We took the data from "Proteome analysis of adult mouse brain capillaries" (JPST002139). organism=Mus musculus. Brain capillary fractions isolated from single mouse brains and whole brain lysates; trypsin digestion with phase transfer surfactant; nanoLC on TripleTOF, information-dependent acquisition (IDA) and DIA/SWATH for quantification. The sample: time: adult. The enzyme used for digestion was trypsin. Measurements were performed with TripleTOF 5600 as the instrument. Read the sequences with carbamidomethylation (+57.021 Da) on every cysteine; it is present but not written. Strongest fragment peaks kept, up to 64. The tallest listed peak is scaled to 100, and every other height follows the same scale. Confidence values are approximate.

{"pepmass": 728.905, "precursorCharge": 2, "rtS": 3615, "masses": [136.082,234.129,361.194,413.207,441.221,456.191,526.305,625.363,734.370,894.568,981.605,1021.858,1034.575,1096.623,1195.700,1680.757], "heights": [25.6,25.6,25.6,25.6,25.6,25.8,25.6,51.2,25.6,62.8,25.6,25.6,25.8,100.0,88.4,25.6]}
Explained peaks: 1096.623 y10, 1195.700 y11, 894.568 y8, 234.129 a2, 361.194 b3, 413.207 internal DSPI, 981.605 y9
Possible sequences:
* NFVDSPIIVDIPK | fairly high
Chemical formula: C68H109N15O20
Calculated mass: 1455.7973 Da
Explained intensity: 58%
Protein: Lysosomal acid glucosylceramidase (Gba1, P17439)
Protein positions: 414-426
Protein's organism: Mus musculus
Measured neutral mass: 1455.795 Da
Stretches of unproven order: N1-F2, P6-K13